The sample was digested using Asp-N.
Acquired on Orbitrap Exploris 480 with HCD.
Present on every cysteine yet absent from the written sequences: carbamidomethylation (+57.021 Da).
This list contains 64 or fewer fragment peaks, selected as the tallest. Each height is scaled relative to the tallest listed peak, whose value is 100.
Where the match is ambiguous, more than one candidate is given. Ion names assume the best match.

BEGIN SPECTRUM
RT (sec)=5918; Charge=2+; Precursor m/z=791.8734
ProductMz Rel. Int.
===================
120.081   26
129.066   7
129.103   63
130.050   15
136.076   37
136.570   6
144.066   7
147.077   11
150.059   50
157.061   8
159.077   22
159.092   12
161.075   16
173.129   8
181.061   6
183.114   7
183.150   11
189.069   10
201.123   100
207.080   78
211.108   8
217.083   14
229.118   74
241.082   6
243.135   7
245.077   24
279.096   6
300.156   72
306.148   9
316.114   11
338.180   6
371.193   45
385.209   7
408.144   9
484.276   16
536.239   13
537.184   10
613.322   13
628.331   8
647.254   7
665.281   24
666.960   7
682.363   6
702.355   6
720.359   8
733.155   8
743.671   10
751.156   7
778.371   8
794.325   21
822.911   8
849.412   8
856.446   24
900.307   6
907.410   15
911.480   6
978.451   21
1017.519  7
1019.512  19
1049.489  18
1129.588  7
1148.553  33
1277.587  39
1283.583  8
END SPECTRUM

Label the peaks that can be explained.
y1+ = 150.059 | y2+ = 207.080 | y3+ = 306.148 | y11+ = 1283.583 | b2+ = 229.118 | b3+ = 300.156 | b4+ = 371.193 | b5+ = 484.276 | b6+ = 613.322 | b8+ = 856.446 | b9+ = 1019.512 | b10+ = 1148.553 | b11+ = 1277.587 | y2-H2O+ = 189.069 | b2-H2O+ = 211.108 | a2+ = 201.123 | internal-LE = 243.135 | internal-DY = 279.096 | internal-AALE = 385.209 | internal-EKDY = 536.239 | internal-DYEE = 537.184 | imm. Y = 136.076

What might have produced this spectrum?
DLAALEKDYEEVGM, probability 0.99

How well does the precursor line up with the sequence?
The error is +5.7 ppm relative to the theoretical m/z of 791.8689.